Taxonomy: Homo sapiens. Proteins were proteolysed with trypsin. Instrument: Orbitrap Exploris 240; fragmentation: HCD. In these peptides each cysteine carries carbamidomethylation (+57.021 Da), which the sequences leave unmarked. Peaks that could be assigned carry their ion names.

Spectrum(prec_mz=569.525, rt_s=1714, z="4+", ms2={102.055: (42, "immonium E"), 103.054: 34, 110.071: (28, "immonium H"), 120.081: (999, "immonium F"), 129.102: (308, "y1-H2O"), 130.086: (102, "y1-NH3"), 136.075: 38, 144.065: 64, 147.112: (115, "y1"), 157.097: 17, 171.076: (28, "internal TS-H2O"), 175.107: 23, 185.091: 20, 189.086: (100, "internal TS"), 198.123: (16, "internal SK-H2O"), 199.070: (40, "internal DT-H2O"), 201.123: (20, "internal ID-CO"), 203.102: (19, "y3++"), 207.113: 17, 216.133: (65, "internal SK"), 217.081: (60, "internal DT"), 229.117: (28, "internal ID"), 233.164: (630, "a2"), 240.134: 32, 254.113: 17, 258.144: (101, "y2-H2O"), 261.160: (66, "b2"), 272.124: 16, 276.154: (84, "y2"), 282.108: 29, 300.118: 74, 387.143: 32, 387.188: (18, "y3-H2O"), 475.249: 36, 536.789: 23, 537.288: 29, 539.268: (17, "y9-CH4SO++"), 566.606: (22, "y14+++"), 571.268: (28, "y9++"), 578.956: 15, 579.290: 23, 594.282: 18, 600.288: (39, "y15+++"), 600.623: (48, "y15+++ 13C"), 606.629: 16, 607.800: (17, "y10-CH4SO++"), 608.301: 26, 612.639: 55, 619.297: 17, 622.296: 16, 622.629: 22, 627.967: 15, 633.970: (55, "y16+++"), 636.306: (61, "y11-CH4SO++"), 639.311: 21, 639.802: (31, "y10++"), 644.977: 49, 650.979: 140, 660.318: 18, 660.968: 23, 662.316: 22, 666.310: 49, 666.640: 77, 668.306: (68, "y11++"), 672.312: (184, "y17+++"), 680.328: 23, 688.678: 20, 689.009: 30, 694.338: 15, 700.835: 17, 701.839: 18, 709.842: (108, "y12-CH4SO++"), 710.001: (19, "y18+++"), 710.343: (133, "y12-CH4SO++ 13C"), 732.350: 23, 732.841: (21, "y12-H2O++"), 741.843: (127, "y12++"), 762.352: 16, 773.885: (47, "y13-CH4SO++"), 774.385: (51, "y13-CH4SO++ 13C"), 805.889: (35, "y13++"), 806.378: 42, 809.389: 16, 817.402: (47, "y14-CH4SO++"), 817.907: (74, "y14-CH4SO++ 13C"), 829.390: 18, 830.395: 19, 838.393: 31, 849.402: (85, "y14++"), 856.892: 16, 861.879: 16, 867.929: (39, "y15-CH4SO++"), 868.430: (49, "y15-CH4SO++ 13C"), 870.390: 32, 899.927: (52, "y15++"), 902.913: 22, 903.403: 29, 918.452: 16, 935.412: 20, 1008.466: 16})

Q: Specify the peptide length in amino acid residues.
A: The peptide has 19 residues.

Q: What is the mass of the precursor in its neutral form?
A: Applying (m/z − 1.00728) × 4 yields 2274.071 Da.

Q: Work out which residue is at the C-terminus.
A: It is lysine (K).

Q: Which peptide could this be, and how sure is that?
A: FIDTTSKFGHGRFQTM(ox)EEK
Confidence in the match: 99%

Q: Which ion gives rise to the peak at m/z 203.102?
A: For m/z 203.102, the assignment is y3++: the last 3 residues (EEK), charge 2+.